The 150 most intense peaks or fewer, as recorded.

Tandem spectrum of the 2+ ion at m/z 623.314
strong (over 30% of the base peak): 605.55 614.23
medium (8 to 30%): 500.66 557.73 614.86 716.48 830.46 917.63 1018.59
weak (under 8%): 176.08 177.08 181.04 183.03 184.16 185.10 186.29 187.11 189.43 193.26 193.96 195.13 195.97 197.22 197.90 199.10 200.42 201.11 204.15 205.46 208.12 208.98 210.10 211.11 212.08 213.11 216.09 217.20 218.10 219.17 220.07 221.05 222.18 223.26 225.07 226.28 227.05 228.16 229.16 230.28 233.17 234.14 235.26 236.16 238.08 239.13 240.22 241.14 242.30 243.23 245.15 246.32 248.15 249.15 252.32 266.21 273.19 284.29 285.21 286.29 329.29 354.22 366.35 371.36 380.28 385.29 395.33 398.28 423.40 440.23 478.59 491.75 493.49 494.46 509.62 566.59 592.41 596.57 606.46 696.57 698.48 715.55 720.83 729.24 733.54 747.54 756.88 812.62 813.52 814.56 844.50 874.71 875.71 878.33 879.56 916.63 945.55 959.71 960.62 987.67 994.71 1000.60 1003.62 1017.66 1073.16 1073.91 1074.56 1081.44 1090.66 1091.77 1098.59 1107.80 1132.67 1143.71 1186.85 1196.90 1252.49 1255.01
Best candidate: LNTSNSPFTEK(+8.01)
Confidence: secure, 99%
Not ruled out: none close
PTMs: a heavy SILAC label on K11; Elemental formula: C47[13C]6H84N12[15N]2O20; Calculated mass: 1244.6128 Da; Intensity explained: 48%; Precursor neutral mass: 1244.613 Da; Order not fixed by the main ion series: L1-N2, S6-F8, T9-K11
Fragment annotation: precursor-H2O^2+ = 614.23; y9 = 1018.59; y8 = 917.63; y6 = 716.48; y7 = 830.46; y10-H2O^2+ = 557.73; y9-H2O = 1000.60; b2 = 228.16; y3 = 385.29; b3 = 329.29; y7-H2O = 812.62; y7-H2O 13C = 813.52

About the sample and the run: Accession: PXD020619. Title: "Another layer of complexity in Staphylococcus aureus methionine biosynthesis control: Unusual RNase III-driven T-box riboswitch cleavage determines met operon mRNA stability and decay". The biological source of the sample is Staphylococcus aureus subsp. aureus str. Newman. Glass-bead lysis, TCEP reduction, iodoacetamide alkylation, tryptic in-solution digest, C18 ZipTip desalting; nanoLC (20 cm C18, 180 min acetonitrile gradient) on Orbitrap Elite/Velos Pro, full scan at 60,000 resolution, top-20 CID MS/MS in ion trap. Conditions of this sample: strain: Newman; material: cells; medium: chemically defined medium without methionine; treatment: methionine addition after methionine deprivation; dose: 10 mM methionine. Digestion protease: trypsin. Fragments were measured at unit resolution, so match them within 0.5 m/z.